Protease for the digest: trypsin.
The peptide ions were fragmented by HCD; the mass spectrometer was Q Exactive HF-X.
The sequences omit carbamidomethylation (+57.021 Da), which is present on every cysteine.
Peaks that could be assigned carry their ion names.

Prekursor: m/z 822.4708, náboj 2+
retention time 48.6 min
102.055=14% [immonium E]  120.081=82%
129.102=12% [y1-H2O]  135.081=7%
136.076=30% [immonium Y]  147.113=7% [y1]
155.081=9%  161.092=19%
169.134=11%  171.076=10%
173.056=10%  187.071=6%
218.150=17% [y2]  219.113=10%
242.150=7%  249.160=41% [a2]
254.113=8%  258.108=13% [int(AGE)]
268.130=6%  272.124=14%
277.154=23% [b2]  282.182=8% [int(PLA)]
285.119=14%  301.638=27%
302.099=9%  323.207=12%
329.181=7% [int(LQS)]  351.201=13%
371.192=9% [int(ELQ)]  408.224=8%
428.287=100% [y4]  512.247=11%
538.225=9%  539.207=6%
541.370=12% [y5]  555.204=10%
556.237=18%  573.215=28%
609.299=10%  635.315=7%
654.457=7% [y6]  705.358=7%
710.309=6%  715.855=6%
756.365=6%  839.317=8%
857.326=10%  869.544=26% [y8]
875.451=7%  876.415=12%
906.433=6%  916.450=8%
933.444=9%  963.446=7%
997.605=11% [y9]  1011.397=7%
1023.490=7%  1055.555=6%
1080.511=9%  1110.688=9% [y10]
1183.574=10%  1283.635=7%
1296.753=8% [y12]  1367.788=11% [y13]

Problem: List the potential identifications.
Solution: LYAGELQSQLIPLAK, 99%